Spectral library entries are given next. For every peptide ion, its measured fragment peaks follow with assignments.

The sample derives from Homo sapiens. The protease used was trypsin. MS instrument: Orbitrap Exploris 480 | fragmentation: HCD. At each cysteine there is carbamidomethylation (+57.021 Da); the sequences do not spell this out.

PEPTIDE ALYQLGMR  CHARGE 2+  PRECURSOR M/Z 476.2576
Ion at 113.070, int. 2; Ion at 120.081, int. 3; Ion at 134.906, int. 2; Ion at 136.076, int. 94 imm. Y;
Ion at 136.090, int. 3; Ion at 147.044, int. 3; Ion at 156.077, int. 2; Ion at 157.109, int. 2 y1-H2O+;
Ion at 157.134, int. 86 a2+; Ion at 158.092, int. 3 y1-NH3+; Ion at 175.119, int. 17 y1+; Ion at 181.098, int. 18;
Ion at 185.129, int. 23 b2+; Ion at 185.163, int. 2; Ion at 232.141, int. 4; Ion at 236.915, int. 2;
Ion at 249.160, int. 6 int LY-CO; Ion at 275.102, int. 3; Ion at 277.156, int. 2 int LY; Ion at 292.130, int. 21 int YQ;
Ion at 293.660, int. 4; Ion at 306.161, int. 3 y2+; Ion at 337.185, int. 2; Ion at 346.155, int. 7 y3-NH3+;
Ion at 348.193, int. 4 b3+; Ion at 361.185, int. 2; Ion at 363.182, int. 31 y3+; Ion at 367.171, int. 2;
Ion at 375.684, int. 3 y6-NH3++; Ion at 384.198, int. 2 y6++; Ion at 397.173, int. 2; Ion at 405.214, int. 3 int LYQ;
Ion at 446.202, int. 2; Ion at 455.196, int. 3; Ion at 456.528, int. 2; Ion at 459.239, int. 7 y4-NH3+;
Ion at 462.232, int. 3; Ion at 465.204, int. 4; Ion at 467.277, int. 5; Ion at 470.873, int. 3;
Ion at 471.205, int. 9; Ion at 569.290, int. 2; Ion at 579.326, int. 2; Ion at 586.311, int. 4;
Ion at 587.298, int. 18 y5-NH3+; Ion at 604.324, int. 51 y5+; Ion at 732.347, int. 3; Ion at 750.369, int. 6 y6-NH3+;
Ion at 751.357, int. 3; Ion at 767.387, int. 100 y6+; Ion at 880.473, int. 3 y7+
Posterior probability: 99%

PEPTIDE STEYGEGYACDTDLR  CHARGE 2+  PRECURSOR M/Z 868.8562
Ion at 116.071, int. 6; Ion at 118.942, int. 4; Ion at 136.076, int. 22 imm. Y; Ion at 139.618, int. 5;
Ion at 143.081, int. 8; Ion at 161.092, int. 12 a2+; Ion at 171.076, int. 47 b2-H2O+; Ion at 175.118, int. 15 y1+;
Ion at 187.071, int. 13 int GE; Ion at 189.087, int. 16 b2+; Ion at 193.097, int. 2 int YG-CO; Ion at 221.092, int. 9 int YG;
Ion at 231.098, int. 6 int TE; Ion at 244.092, int. 7 int GEG; Ion at 247.107, int. 6; Ion at 265.118, int. 9 int EY-CO;
Ion at 272.125, int. 5; Ion at 275.104, int. 7 int EY-H2O; Ion at 282.107, int. 3; Ion at 288.202, int. 65 y2+;
Ion at 293.113, int. 5 int EY; Ion at 300.119, int. 57 b3-H2O+; Ion at 304.128, int. 2; Ion at 318.129, int. 26 b3+;
Ion at 332.124, int. 3 int EYG-H2O; Ion at 350.134, int. 9 int EYG; Ion at 357.140, int. 3; Ion at 379.161, int. 3;
Ion at 403.230, int. 4 y3+; Ion at 407.156, int. 4 int YGEG; Ion at 435.148, int. 3; Ion at 453.198, int. 4 a4+;
Ion at 461.164, int. 3; Ion at 463.183, int. 3 b4-H2O+; Ion at 481.194, int. 2 b4+; Ion at 502.195, int. 4;
Ion at 504.276, int. 19 y4+; Ion at 520.202, int. 3 b5-H2O+; Ion at 538.214, int. 3 b5+; Ion at 542.226, int. 4;
Ion at 619.307, int. 13 y5+; Ion at 620.302, int. 2; Ion at 631.234, int. 2; Ion at 649.241, int. 2 b6-H2O+;
Ion at 688.255, int. 3; Ion at 701.299, int. 3; Ion at 710.294, int. 3 y12++; Ion at 755.407, int. 8;
Ion at 779.334, int. 30 y6+; Ion at 833.341, int. 3 y7-NH3+; Ion at 850.369, int. 68 y7+; Ion at 850.579, int. 2;
Ion at 860.358, int. 2; Ion at 1013.434, int. 28 y8+; Ion at 1070.456, int. 96 y9+; Ion at 1181.490, int. 4 y10-H2O+;
Ion at 1199.497, int. 28 y10+; Ion at 1238.514, int. 5 y11-H2O+; Ion at 1239.492, int. 4 y11-NH3+; Ion at 1256.521, int. 100 y11+;
Ion at 1419.579, int. 38 y12+; Ion at 1530.616, int. 3 y13-H2O+; Ion at 1548.614, int. 10 y13+; Ion at 1549.645, int. 2
Posterior probability: 99%

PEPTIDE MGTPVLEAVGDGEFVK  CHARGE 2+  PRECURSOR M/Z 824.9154
Ion at 110.072, int. 49; Ion at 120.081, int. 65 imm. F; Ion at 129.102, int. 17 y1-H2O+; Ion at 133.060, int. 38;
Ion at 136.076, int. 53; Ion at 137.123, int. 20; Ion at 147.113, int. 36 y1+; Ion at 169.133, int. 69 int PV-CO;
Ion at 185.093, int. 20; Ion at 185.164, int. 29; Ion at 189.069, int. 24 b2+; Ion at 197.128, int. 46 int PV;
Ion at 231.581, int. 17; Ion at 233.017, int. 18; Ion at 280.336, int. 18; Ion at 290.119, int. 17 b3+;
Ion at 391.164, int. 19; Ion at 413.225, int. 25; Ion at 460.293, int. 22; Ion at 579.311, int. 29 y5+;
Ion at 581.312, int. 21 b6-H2O+; Ion at 751.367, int. 52 y7+; Ion at 759.406, int. 28 y15++; Ion at 830.437, int. 23;
Ion at 850.437, int. 44 y8+; Ion at 860.445, int. 21; Ion at 917.466, int. 27; Ion at 921.473, int. 57 y9+;
Ion at 1050.496, int. 56 y10+; Ion at 1163.591, int. 100 y11+; Ion at 1197.585, int. 24; Ion at 1262.690, int. 23 y12+;
Ion at 1359.736, int. 33 y13+
Posterior probability: 99%

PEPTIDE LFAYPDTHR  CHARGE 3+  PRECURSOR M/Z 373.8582
Ion at 110.072, int. 9 imm. H; Ion at 112.087, int. 4 imm. R-NH3; Ion at 120.081, int. 31 imm. F; Ion at 129.102, int. 9;
Ion at 136.076, int. 42 imm. Y; Ion at 147.113, int. 6; Ion at 158.093, int. 6 y1-NH3+; Ion at 169.134, int. 32;
Ion at 173.129, int. 27; Ion at 175.119, int. 40 y1+; Ion at 185.166, int. 3; Ion at 191.118, int. 4;
Ion at 197.129, int. 14; Ion at 199.181, int. 7; Ion at 207.114, int. 14 y3++; Ion at 212.105, int. 3;
Ion at 219.113, int. 6; Ion at 225.099, int. 6; Ion at 233.133, int. 8; Ion at 233.166, int. 8 a2+;
Ion at 236.067, int. 4; Ion at 244.166, int. 19; Ion at 248.630, int. 6; Ion at 253.093, int. 42;
Ion at 255.109, int. 3; Ion at 272.136, int. 19; Ion at 272.172, int. 4; Ion at 278.125, int. 4;
Ion at 289.162, int. 21; Ion at 299.688, int. 28; Ion at 304.105, int. 4; Ion at 305.186, int. 5;
Ion at 306.119, int. 7; Ion at 313.157, int. 18 y5++; Ion at 322.115, int. 21; Ion at 324.129, int. 5;
Ion at 340.125, int. 29; Ion at 341.710, int. 24; Ion at 356.073, int. 5; Ion at 358.069, int. 7;
Ion at 365.158, int. 5; Ion at 368.193, int. 3; Ion at 383.169, int. 3; Ion at 385.220, int. 7;
Ion at 393.152, int. 49; Ion at 402.246, int. 100; Ion at 405.230, int. 4; Ion at 411.163, int. 67;
Ion at 413.225, int. 11 y3+; Ion at 420.237, int. 4; Ion at 439.254, int. 8; Ion at 486.293, int. 6;
Ion at 496.251, int. 12; Ion at 501.315, int. 55; Ion at 506.237, int. 5; Ion at 511.291, int. 3;
Ion at 524.247, int. 56; Ion at 528.253, int. 7 y4+; Ion at 545.323, int. 10; Ion at 546.322, int. 19;
Ion at 581.344, int. 5; Ion at 598.368, int. 51; Ion at 609.364, int. 8; Ion at 625.307, int. 27 y5+
Posterior probability: 95%